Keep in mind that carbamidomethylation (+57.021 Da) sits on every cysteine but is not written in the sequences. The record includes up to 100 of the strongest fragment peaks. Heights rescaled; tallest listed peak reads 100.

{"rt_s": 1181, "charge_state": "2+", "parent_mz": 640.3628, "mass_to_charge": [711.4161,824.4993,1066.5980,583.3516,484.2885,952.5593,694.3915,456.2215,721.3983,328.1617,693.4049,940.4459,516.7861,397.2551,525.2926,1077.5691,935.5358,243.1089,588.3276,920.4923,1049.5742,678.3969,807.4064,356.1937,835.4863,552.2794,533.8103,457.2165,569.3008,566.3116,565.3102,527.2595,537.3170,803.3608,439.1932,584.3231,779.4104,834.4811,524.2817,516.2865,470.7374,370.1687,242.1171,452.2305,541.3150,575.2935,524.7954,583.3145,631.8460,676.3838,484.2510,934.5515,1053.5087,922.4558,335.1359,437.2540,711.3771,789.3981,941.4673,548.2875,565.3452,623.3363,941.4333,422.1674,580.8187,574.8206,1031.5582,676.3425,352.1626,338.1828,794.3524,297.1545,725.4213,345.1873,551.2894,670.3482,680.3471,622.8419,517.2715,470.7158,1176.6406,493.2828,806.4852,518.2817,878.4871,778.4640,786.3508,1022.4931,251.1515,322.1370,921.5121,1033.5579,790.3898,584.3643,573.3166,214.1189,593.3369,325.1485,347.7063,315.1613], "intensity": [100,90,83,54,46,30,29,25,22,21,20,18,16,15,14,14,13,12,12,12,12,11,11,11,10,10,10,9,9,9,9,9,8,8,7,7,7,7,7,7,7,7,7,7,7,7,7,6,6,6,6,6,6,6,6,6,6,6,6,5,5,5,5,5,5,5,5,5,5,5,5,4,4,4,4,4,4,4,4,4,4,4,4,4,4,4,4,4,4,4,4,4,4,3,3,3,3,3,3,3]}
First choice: NVNQIQVSHLK
Probability correct: 0.99
Modified residues: none
Elemental formula: C55H94N18O17
Error: +5.2 ppm
Explained intensity: 61%
Bonds covered: 7 of 10
Precursor neutral mass: 1278.711 Da
Order not shown by the fragments: N1-V2, H9-K11
Fragment matches:
y3 397.2551
y4 484.2885
y5 583.3516
y6 711.4161
y7 824.4993
y8 952.5593
y9 1066.5980
y9²⁺ 533.8103
b2 214.1189
b3 328.1617
b4 456.2215
b5 569.3008
y5-H2O 565.3452
y6-H2O 693.4049
y6-NH3 694.3915
y7-H2O 806.4852
y8-H2O 934.5515
y8-NH3 935.5358
y9-NH3 1049.5742
y9-H2O²⁺ 524.7954
y9-NH3²⁺ 525.2926
y10-NH3²⁺ 574.8206
b4-NH3 439.1932
b5-H2O 551.2894
b5-NH3 552.2794
b7-NH3 779.4104
p-NH3²⁺ 631.8460
internal NQ 243.1089
internal HL 251.1515
internal SHL 338.1828
internal NQI 356.1937
internal VSHL 437.2540
internal NQIQ 484.2510

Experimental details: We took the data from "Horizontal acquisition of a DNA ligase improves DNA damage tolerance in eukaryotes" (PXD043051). This one is from Adineta vaga. The protein sample was treated with trypsin for digestion. The mass spectrometer was timsTOF Pro.